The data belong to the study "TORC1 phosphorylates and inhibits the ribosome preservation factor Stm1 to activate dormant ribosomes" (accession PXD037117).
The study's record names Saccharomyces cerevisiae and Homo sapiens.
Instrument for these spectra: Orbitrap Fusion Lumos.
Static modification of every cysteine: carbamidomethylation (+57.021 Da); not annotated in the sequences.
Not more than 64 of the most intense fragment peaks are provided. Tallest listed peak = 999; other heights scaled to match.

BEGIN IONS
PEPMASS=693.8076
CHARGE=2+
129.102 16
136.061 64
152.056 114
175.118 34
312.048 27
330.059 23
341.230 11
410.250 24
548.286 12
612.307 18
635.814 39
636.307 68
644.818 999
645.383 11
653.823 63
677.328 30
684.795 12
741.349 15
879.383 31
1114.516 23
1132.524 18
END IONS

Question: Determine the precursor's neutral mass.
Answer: Neutral mass = 2 × (m/z − 1.00728) = 1385.601 Da.

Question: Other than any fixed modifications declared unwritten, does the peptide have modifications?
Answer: Yes. On the peptide: phosphorylation on S4.

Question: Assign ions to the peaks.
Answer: y1 at 175.118 | b3 at 341.230 | b4-H3PO4 at 410.250 | y4 at 548.286 | b6-H3PO4 at 612.307 | parent-H3PO4++ at 644.818 | y5 at 677.328 | b7-H3PO4 at 741.349 | y7 at 879.383 | b10-H3PO4 at 1114.516 | y10-H3PO4 at 1132.524

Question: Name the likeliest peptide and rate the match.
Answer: {"RIAS(ph)SDELMER": "95%"}

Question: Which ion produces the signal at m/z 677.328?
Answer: What appears at m/z 677.328 is y5, namely the last 5 residues (ELMER), charge 1+.

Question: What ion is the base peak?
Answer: Peak m/z 644.818 -> parent-H3PO4++: the whole peptide after loss of phosphoric acid.

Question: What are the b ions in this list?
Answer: b3.